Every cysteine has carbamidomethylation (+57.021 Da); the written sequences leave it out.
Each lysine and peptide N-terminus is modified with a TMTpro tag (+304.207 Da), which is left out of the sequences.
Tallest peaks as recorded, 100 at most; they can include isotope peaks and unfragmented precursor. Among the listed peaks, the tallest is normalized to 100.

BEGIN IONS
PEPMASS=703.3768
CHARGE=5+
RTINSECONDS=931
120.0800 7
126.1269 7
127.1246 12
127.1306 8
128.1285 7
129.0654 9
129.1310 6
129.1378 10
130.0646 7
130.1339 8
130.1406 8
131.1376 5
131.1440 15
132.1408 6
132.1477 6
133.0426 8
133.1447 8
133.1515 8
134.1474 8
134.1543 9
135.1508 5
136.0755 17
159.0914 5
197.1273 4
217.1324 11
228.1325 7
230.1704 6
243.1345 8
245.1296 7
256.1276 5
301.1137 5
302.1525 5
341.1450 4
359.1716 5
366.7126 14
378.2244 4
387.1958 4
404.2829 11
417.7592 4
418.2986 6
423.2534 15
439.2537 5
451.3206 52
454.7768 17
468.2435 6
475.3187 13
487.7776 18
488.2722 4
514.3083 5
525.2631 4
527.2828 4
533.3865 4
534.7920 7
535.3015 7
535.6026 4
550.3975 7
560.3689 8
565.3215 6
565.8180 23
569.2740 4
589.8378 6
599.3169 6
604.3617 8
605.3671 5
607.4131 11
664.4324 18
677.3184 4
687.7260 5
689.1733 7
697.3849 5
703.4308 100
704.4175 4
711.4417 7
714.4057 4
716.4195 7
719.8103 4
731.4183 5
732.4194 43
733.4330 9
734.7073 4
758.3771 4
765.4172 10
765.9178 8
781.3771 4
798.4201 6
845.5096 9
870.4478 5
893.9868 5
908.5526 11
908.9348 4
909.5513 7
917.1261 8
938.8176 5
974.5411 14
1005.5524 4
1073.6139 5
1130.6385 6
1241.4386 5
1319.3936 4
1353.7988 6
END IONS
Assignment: VAEQLEVGMVGVNEGLISSVECPFGGVK - confident, 99%
Modified residues: only the fixed ones
Molecular formula: C142[13C]14H256N34[15N]4O48S2
Monoisotopic mass: 3511.8552 Da
Bond coverage: 15 of 27
Source protein: Succinate-semialdehyde dehydrogenase, mitochondrial (ALDH5A1, P51649)
Position in protein: 481-508
Labelled peaks: imm(F) (120.08) | reporter (126.13) | reporter (127.12) | reporter (127.13) | reporter (128.13) | reporter (129.13) | reporter (129.14) | reporter (130.13) | reporter (130.14) | reporter (131.14) | reporter (131.14) | reporter (132.14) | reporter (132.15) | imm(C(cam)) (133.04) | reporter (133.14) | reporter (133.15) | reporter (134.15) | reporter (134.15) | reporter (135.15) | internal-NEG (301.11) | internal-PFG (302.15) | internal-PFGG (359.17) | b1+ (404.28) | y1+ (451.32) | y6++ (454.78) | b2+ (475.32) | y7++ (534.79) | y2+ (550.40) | y8++ (599.32) | b3+ (604.36) | b3+ isotope (605.37) | y3+ (607.41) | y4+ (664.43) | b4-H2O+ (714.41) | b4+ (732.42) | b5+ (845.51) | y6+ (908.55) | y6+ isotope (909.55) | b6+ (974.54) | b7+ (1073.61) | b8+ (1130.64)

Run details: Organism of origin: Homo sapiens. Sample conditions: run type: fraction series; material: spinal cord tissue; extract: high-pH reversed-phase peptide fraction; fraction: 87. The enzyme used for digestion was trypsin. The instrument in this experiment was Orbitrap Astral; ions were fragmented by HCD.